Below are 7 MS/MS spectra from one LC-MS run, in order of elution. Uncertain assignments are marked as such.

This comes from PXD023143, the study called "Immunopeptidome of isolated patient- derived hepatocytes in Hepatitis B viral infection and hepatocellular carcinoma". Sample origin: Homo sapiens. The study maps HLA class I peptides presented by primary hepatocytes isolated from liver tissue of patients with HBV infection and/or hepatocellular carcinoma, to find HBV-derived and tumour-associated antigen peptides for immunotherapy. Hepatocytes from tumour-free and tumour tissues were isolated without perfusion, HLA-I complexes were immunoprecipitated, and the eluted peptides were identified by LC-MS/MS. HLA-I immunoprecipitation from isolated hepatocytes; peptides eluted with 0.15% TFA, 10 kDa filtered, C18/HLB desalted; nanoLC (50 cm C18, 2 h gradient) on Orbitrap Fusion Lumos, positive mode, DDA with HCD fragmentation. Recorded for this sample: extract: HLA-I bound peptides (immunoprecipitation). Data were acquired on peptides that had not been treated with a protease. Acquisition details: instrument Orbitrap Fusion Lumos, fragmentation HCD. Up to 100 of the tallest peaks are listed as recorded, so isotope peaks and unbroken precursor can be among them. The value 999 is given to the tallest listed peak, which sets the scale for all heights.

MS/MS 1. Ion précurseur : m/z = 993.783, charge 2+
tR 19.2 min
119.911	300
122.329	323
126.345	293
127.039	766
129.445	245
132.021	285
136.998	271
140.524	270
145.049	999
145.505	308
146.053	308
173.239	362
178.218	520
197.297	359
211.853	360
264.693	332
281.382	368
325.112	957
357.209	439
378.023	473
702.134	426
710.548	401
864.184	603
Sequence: no confident match

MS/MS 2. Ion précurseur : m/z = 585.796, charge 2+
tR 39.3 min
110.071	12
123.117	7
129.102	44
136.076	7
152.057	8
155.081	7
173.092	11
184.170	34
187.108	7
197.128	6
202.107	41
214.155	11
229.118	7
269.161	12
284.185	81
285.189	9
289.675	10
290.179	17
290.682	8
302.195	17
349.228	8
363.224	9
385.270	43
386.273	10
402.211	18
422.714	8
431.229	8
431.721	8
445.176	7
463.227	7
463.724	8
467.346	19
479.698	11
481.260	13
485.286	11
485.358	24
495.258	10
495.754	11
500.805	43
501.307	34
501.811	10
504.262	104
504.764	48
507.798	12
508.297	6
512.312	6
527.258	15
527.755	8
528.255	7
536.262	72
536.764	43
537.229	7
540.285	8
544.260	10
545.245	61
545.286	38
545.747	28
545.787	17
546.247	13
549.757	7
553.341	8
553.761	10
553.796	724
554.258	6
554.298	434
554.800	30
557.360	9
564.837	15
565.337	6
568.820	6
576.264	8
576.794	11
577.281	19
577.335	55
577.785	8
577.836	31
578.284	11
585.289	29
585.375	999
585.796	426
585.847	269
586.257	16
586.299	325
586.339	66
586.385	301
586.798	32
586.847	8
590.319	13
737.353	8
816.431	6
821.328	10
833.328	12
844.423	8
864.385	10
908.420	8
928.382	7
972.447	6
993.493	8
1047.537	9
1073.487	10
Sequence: no reliable match

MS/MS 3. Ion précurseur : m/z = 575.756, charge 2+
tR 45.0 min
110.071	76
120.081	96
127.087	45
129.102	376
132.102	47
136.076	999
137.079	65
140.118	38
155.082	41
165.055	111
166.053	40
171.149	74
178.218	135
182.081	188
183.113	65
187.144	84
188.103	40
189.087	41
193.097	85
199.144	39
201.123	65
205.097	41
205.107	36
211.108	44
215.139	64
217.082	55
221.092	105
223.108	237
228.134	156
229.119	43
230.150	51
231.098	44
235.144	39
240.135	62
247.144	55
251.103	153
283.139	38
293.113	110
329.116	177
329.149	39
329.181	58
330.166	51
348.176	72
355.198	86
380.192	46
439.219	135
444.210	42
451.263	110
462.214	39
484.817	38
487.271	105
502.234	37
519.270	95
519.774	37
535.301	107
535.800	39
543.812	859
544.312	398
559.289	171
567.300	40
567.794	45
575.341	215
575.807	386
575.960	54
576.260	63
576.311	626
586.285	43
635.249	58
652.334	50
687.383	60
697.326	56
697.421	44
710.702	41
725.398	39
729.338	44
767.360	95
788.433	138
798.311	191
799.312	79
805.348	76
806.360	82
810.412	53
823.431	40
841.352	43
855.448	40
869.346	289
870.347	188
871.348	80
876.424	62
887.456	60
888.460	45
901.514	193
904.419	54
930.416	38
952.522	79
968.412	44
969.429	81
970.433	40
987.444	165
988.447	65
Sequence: YGYDNVKEY
ID confidence: good, 95%
From protein: Cell division cycle-associated 7-like protein (CDCA7L, Q96GN5)
Protein's organism: Homo sapiens
Order taken from the database: N5-V6, K7-E8
Peak annotations:
ion	m/z
immonium Y	136.076
immonium Y isotope	137.079
y1	182.081
a2	193.097
b2	221.092
y2-H2O	293.113
int(DNV)	329.149
y3	439.219
y5	652.334
y6	767.360
y7	930.416
b8	969.429
b8 isotope	970.433
y8	987.444
y8 isotope	988.447

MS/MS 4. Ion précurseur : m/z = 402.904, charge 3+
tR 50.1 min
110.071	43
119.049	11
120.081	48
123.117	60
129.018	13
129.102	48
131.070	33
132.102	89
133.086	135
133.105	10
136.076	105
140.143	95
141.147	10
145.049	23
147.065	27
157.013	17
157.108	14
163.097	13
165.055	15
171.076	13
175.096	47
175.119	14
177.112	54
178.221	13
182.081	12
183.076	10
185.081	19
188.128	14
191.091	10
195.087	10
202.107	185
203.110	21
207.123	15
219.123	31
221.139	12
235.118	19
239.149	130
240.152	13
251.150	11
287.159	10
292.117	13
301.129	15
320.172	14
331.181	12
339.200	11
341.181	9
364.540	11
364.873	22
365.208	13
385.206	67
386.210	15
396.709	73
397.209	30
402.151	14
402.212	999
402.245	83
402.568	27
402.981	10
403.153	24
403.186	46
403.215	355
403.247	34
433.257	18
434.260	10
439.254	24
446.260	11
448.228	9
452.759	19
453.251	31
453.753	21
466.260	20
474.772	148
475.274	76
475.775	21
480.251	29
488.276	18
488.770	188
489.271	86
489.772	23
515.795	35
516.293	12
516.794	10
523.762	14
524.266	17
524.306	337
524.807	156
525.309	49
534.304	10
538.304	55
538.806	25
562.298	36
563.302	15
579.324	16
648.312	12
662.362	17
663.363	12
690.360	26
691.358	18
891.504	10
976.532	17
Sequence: RQYSTRLAVL
ID confidence: good, 95%
From protein: Ragulator complex protein LAMTOR1 (LAMTOR1, Q6IAA8)
Protein's organism: Homo sapiens
Order taken from the database: R1-Y3, S4-R6
Peak annotations:
ion	m/z
y1	132.102
y1 isotope	133.105
immonium Y	136.076
b6++	396.709
b6++ isotope	397.209
b3	448.228
b7++	453.251
b7++ isotope	453.753
b8-NH3++	480.251
b8++	488.770
b8++ isotope	489.271
b8++ 2nd isotope	489.772
b9++	538.304
b9++ isotope	538.806
b8	976.532

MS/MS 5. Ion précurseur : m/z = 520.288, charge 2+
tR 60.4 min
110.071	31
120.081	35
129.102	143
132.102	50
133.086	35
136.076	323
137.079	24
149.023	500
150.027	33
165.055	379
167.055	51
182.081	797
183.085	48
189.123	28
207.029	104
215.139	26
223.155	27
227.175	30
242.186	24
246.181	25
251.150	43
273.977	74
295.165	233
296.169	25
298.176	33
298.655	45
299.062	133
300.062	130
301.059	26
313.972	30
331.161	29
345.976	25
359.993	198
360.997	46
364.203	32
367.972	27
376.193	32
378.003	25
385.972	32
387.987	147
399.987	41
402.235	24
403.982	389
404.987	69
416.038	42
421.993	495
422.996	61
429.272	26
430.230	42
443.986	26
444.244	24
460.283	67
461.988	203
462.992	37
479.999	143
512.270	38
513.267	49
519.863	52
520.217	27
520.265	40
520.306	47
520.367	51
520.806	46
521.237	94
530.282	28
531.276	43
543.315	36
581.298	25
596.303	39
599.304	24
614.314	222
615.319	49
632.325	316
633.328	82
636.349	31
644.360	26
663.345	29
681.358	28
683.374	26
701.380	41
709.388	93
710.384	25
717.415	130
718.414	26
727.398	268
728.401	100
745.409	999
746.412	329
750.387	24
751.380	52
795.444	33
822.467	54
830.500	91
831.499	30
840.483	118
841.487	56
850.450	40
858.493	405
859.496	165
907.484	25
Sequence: ITGTASTILY
ID confidence: good, 95%
From protein: Transmembrane 9 superfamily member 2 (TM9SF2, Q99805)
Protein's organism: Homo sapiens
Order taken from the database: I1-T2, G3-A5
Peak annotations:
ion	m/z
immonium Y	136.076
immonium Y isotope	137.079
y1	182.081
y1 isotope	183.085
b2	215.139
int(IL)	227.175
y2	295.165
y2 isotope	296.169
int(TGTA)	331.161
b5	444.244
b6-H2O	513.267
b6	531.276
b7-H2O	614.314
b7-H2O isotope	615.319
b7	632.325
b7 isotope	633.328
a8	717.415
a8 isotope	718.414
b8-H2O	727.398
b8-H2O isotope	728.401
b8	745.409
b8 isotope	746.412
a9	830.500
a9 isotope	831.499
b9-H2O	840.483
b9-H2O isotope	841.487
b9	858.493
b9 isotope	859.496

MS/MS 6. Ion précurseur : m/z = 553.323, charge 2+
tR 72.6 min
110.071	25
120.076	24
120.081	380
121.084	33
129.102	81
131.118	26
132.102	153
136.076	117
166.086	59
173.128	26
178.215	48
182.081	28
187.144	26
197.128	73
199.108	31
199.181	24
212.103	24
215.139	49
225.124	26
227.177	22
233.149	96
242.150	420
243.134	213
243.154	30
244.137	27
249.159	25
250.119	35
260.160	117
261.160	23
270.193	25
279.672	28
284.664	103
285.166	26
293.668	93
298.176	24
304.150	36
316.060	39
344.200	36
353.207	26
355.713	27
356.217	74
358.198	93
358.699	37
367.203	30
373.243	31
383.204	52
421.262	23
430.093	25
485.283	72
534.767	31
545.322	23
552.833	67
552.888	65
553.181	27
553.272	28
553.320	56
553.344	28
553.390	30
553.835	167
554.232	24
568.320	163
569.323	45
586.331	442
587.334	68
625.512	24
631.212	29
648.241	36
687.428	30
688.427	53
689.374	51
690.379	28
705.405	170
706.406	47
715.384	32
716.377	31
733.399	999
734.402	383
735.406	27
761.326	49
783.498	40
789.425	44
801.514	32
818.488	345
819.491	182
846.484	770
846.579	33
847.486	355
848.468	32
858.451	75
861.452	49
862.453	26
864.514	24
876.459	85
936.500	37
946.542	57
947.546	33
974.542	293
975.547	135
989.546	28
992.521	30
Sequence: RLSQTFLQL
ID confidence: good, 95%
From protein: Dedicator of cytokinesis protein 2 (DOCK2, Q92608)
Protein's organism: Homo sapiens
Order taken from the database: R1-L2, S3-Q4
Peak annotations:
ion	m/z
immonium F	120.081
immonium F isotope	121.084
y1	132.102
y2-H2O	242.150
y2-NH3	243.134
y2-H2O isotope	243.154
y2-NH3 isotope	244.137
y2	260.160
int(FL)	261.160
b2	270.193
b5-H2O++	284.664
b5-H2O++ isotope	285.166
b5++	293.668
y3-NH3	356.217
b6-H2O++	358.198
b6-H2O++ isotope	358.699
b6++	367.203
y3	373.243
b4	485.283
prec++	553.320
b5-H2O	568.320
b5-H2O isotope	569.323
b5	586.331
b5 isotope	587.334
a6	705.405
a6 isotope	706.406
b6-H2O	715.384
b6-NH3	716.377
b6	733.399
b6 isotope	734.402
b6 2nd isotope	735.406
a7	818.488
a7 isotope	819.491
b7	846.484
b7 isotope	847.486
a8	946.542
a8 isotope	947.546
b8	974.542
b8 isotope	975.547

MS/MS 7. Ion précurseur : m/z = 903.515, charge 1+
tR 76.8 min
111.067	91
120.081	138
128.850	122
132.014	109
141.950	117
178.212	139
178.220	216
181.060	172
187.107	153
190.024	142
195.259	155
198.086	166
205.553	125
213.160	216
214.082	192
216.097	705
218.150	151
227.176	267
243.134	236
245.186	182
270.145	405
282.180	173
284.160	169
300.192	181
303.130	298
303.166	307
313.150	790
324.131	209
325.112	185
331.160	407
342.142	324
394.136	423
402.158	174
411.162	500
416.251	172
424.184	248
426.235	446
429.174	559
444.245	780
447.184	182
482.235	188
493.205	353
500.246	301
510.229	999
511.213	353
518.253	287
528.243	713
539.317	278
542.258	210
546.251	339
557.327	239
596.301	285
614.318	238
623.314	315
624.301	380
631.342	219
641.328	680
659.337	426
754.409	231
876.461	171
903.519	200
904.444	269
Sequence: SQSGSVLLL
ID confidence: good, 90%
From protein: Sialic acid-binding Ig-like lectin 5 (SIGLEC5, O15389)
Protein's organism: Homo sapiens
Order taken from the database: S1-Q2, G4-S5
Peak annotations:
ion	m/z
b2	216.097
y2-H2O	227.176
y2	245.186
int(SVL-H2O)	282.180
int(SVL)	300.192
b3	303.130
int(SGSV)	331.160
b4-H2O	342.142
b5-H2O	429.174
b5	447.184
a6	518.253
b6-H2O	528.243
b6	546.251
a7	631.342
b7-H2O	641.328
b7	659.337
b8-H2O	754.409
prec	903.519